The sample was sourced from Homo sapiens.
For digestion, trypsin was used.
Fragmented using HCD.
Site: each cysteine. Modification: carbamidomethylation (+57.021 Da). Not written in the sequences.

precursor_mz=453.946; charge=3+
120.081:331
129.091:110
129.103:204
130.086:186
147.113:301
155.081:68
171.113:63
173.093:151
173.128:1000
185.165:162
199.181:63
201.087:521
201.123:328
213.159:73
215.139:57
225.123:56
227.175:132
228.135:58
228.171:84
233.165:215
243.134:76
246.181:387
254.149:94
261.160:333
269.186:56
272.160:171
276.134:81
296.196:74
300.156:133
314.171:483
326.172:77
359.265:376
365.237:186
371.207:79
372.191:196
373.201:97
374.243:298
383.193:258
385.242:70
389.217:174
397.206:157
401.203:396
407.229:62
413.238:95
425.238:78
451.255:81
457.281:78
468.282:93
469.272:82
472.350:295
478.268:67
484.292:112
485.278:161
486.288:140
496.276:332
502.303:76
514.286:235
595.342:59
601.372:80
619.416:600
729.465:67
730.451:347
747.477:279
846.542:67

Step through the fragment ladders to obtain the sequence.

The uncharged mass of the precursor at m/z 453.946 (3+) is 1358.816 Da.

y-ion ladder, read starting at the C-terminus, from H2O plus a proton (19.018):
y1 147.113: +128.095 = K
y2 246.181: +99.068 = V
y3 359.265: +113.084 = L/I
y4 472.350: +113.085 = L/I
y5 619.416: +147.066 = F
y6 747.477: +128.061 = Q
y7 846.542: +99.065 = V
Step from the last y ion to MH+: 513.28 = residues left unassigned

We read the b series from the N-terminus, starting from a proton (1.007):
b2 201.123: +200.116 = tentatively L/I + S, or T + V, order unknown
b3 272.160: +71.037 = A
b4 401.203: +129.043 = E
b5 514.286: +113.083 = L/I

Partial sequence: [200.116 Da]AELVQFLLVK. Each L may be isoleucine.

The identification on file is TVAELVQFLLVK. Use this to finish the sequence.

TV accounts for the 200.116 gap (calc. 200.116).
Total: 1358.817 Da calculated, 1358.816 Da from the precursor.

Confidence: firm
Annotation: 120.081 = immonium F; 129.103 = y1-H2O; 130.086 = y1-NH3; 147.113 = y1; 171.113 = internal VA; 173.093 = internal AE-CO; 173.128 = a2; 185.165 = internal LV-CO; 199.181 = internal LL-CO; 201.087 = internal AE; 201.123 = b2; 213.159 = internal LV; 215.139 = internal EL-CO; 225.123 = internal EL-H2O; 227.175 = internal LL; 228.135 = internal VQ; 228.171 = y2-H2O; 233.165 = internal FL-CO; 243.134 = internal EL; 246.181 = y2; 254.149 = b3-H2O; 261.160 = internal FL; 272.160 = b3; 276.134 = internal QF; 300.156 = internal VAE; 314.171 = internal AEL; 359.265 = y3; 374.243 = y6++; 383.193 = b4-H2O; 389.217 = internal QFL; 401.203 = b4; 413.238 = internal VAEL; 472.350 = y4; 496.276 = b5-H2O; 502.303 = internal QFLL; 514.286 = b5; 595.342 = b6-H2O; 619.416 = y5; 730.451 = y6-NH3; 747.477 = y6; 846.542 = y7